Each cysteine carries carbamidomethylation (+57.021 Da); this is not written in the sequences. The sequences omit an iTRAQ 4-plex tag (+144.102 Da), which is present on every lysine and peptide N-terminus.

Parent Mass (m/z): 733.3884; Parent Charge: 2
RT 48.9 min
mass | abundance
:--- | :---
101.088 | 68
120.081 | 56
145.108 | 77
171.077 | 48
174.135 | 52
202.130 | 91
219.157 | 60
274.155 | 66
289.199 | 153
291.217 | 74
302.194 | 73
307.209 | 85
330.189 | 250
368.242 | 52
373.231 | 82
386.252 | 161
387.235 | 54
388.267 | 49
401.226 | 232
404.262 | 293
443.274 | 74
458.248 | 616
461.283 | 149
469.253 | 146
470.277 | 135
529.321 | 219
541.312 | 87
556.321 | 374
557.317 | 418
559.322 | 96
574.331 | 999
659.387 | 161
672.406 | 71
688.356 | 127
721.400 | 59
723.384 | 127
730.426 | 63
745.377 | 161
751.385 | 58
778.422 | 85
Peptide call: GQAGVMGFP(+15.99)GP(+15.99)K
Conf.: 75%
Observed mass: 1464.762 Da
Peak assignments: 574.33 y4+, 458.25 b4+, 557.32 b5+, 556.32 y4-H2O+, 404.26 y2+, 330.19 b2+, 401.23 b3+, 529.32 a5+, 386.25 y2-H2O+, 745.38 b7+, 461.28 y3+, 688.36 b6+, 202.13 b1+, 778.42 y6+, 373.23 a3+, 145.11 cleaved tag, 291.22 y1+, 443.27 y3-H2O+, 302.19 a2+, 721.40 y5+, 120.08 Imm-F, 387.24 y2-NH3+, 174.14 a1+, 171.08 P(+15.99)G internal

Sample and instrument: Biological source: Homo sapiens. Experimental condition: material: brain vessel tissue; groups in itraq mix: control and three intracranial aneurysm subgroups (pooled). Digest: trypsin. Note that the data were acquired on LTQ Orbitrap with HCD fragmentation.